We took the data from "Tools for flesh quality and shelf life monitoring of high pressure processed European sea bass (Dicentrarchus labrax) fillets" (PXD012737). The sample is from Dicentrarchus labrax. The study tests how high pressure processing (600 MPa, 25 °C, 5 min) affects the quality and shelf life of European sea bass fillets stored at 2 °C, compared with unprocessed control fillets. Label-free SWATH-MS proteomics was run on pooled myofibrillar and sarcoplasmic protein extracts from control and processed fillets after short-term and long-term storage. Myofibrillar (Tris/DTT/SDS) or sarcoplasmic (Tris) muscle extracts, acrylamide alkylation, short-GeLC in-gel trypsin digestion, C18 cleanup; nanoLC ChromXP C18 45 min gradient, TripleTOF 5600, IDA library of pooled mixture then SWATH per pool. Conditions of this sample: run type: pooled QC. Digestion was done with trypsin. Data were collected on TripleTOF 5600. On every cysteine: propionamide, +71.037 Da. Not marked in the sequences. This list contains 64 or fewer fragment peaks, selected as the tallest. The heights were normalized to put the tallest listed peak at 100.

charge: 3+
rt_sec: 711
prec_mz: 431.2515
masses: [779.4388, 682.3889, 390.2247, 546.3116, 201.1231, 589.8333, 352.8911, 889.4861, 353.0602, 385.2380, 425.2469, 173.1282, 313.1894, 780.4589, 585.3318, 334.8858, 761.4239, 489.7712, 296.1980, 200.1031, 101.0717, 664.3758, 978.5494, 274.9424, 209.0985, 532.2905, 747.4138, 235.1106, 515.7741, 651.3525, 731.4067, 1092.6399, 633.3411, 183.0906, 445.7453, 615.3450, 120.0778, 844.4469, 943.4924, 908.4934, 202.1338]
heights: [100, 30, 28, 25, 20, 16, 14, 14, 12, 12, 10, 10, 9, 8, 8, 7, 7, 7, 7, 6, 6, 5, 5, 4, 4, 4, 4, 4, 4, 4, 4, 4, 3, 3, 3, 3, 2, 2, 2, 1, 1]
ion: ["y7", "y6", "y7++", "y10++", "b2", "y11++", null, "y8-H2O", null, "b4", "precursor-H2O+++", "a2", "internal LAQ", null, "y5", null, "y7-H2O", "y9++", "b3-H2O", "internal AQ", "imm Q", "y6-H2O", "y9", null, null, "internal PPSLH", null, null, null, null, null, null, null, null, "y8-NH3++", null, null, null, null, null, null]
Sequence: LSLAQPPSLHTK [almost certain, 99%]
Modified residues: none
Theoretical neutral mass: 1290.7296 Da
Share of listed intensity explained: 78%
Bond coverage: 7 of 11
Order not shown by the fragments: S8-K12